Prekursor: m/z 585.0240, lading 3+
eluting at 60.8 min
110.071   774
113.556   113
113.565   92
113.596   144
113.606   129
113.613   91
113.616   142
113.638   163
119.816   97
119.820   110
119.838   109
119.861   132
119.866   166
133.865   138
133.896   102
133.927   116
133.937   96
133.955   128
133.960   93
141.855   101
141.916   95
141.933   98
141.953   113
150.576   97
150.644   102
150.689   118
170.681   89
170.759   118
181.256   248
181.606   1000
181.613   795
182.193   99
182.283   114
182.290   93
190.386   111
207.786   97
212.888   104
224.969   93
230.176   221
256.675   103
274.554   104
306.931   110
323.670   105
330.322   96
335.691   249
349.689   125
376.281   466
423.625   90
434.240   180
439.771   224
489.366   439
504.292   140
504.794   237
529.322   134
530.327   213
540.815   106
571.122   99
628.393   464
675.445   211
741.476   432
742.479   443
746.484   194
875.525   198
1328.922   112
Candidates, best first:
  [TMT6plex]-EGLVLHEAWLK[TMT6plex]	99%
Modifications: a TMT 6/10/11-plex tag on the N-terminus and a TMT 6/10/11-plex tag on K11
Monoisotopic mass: 1752.0340 Da
Error: +9.2 ppm
Matched intensity: 30%
Cleavages seen: 8 of 10
Source protein: NMN amidohydrolase-like protein YfaY (yfaY, P77808)
Residues: 88-98
Cleavage: one end was not made by the enzyme
Order not fixed by the main ion series: E1-L3
Fragment ions: 110.071 -> immonium H | 376.281 -> y1 | 439.771 -> b6^2+ | 489.366 -> y2 | 504.292 -> b7^2+ | 529.322 -> b3 | 628.393 -> b4 | 675.445 -> y3 | 741.476 -> b5 | 746.484 -> y4 | 875.525 -> y5

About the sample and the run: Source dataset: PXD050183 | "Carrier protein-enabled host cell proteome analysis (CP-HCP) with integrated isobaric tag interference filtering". Source species: Escherichia coli. Experimental condition: strain: DH5-alpha; material: cell lysate digest; medium: LB broth. Proteolysis: trypsin. The mass spectrometer used was Orbitrap Fusion, with HCD as the fragmentation method.